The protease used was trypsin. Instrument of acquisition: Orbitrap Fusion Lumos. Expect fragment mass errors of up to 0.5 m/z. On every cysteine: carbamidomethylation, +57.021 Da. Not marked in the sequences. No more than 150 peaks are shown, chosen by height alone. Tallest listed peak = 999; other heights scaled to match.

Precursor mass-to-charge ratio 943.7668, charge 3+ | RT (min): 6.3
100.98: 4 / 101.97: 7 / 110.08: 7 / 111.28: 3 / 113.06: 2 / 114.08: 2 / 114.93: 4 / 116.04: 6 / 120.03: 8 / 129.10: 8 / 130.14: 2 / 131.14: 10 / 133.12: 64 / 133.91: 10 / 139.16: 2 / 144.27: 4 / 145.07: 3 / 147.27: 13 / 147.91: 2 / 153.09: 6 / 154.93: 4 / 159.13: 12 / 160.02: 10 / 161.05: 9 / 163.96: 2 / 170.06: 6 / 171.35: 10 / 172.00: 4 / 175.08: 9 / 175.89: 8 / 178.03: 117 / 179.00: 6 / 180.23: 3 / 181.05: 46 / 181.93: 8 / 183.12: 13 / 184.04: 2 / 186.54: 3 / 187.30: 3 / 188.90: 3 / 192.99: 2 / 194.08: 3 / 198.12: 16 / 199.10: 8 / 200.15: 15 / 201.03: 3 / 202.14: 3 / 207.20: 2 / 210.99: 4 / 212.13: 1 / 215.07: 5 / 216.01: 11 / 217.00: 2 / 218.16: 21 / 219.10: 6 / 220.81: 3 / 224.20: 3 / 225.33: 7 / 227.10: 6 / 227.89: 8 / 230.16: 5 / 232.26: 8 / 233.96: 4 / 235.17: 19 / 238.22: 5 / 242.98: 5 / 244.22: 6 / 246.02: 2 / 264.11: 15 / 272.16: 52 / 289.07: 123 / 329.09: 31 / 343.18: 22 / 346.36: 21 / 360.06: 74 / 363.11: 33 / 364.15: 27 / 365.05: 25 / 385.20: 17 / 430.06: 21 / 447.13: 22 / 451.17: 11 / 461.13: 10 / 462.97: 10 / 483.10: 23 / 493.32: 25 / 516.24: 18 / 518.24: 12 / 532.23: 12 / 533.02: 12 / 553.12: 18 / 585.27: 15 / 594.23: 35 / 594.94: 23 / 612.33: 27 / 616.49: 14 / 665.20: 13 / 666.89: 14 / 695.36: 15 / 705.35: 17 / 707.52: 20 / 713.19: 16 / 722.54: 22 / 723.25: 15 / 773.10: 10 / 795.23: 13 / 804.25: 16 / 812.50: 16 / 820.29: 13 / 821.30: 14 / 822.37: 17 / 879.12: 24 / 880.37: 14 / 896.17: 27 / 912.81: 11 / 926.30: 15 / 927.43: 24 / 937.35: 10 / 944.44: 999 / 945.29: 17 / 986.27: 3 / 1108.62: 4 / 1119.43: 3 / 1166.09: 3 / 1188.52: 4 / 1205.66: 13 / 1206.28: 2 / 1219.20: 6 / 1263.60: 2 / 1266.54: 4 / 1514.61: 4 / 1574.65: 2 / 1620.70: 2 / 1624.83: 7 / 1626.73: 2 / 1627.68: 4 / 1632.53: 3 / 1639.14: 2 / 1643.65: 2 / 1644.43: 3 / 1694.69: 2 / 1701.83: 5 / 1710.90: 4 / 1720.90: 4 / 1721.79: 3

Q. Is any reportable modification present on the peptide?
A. None to report.

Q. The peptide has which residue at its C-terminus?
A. Lysine [K].

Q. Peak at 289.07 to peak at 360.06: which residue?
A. That is a gap of 70.99, so it matches alanine (A) (residue mass 71.04).

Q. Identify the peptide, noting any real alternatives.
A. CQASASAESLNSHSGHPTADVQTFQAK
How sure: confident
Alternative assignments: none found

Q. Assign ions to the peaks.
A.
y1: 147.27
y2: 218.16
y3: 346.36
y4: 493.32
y5: 594.23
y6: 722.54
y7: 821.30
y10: 1108.62
y11: 1205.66
y15(2+): 812.50
y16: 1710.90
y17(2+): 912.81
y23(3+): 795.23
b2: 289.07
b3: 360.06
b3(2+): 181.05
b4: 447.13
b5: 518.24
b11: 1119.43
b16: 1624.83
y1-H2O: 129.10
y2-H2O: 200.15
y3-NH3: 329.09
y6-NH3: 705.35
b2-NH3: 272.16
b3-NH3: 343.18
b4-NH3: 430.06
a1: 133.12
imm. H: 110.08
imm. F: 120.03